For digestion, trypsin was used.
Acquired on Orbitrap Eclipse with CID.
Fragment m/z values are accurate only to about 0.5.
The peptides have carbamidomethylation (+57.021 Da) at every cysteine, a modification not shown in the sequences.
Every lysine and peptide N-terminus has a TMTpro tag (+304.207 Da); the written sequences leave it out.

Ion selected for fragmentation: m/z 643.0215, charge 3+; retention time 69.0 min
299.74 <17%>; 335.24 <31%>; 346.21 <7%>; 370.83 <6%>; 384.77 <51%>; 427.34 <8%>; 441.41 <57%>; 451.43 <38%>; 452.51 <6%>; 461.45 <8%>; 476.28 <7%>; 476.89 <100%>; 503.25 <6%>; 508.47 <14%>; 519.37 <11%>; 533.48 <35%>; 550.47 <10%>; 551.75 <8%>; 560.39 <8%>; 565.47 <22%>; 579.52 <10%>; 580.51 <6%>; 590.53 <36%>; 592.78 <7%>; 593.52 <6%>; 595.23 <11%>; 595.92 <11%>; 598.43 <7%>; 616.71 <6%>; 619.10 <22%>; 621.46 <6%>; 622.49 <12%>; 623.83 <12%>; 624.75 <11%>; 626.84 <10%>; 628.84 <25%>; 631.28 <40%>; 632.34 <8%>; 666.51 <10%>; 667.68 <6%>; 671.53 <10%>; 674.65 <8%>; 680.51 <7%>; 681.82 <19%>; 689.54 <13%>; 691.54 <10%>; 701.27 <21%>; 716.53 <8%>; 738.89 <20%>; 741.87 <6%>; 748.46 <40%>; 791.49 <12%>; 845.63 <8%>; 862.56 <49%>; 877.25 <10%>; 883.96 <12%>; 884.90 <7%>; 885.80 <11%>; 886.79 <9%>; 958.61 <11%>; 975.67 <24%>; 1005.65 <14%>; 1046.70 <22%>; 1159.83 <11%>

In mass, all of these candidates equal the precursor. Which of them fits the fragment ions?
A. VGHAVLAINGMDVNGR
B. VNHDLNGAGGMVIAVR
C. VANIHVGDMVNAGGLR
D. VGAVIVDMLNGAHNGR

A: VGHAVLAINGMDVNGR. Matching the b and y ions to the spectrum gives 22 for A, 4 for B, 3 for C and 7 for D.

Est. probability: 99%
Interpreted peaks: 476.89 b7^2, 441.41 b6^2, 384.77 b5^2, 862.56 y8, 748.46 y7, 590.53 b9^2, 533.48 b8^2, 335.24 b4^2, 975.67 y9, 619.10 b10^2, 1046.70 y10, 299.74 b3^2, 791.49 b13^2, 1159.83 y11, 691.54 y6, 877.25 b15^2, 427.34 y4-H2O, 560.39 y5, 461.45 b2, 598.43 b3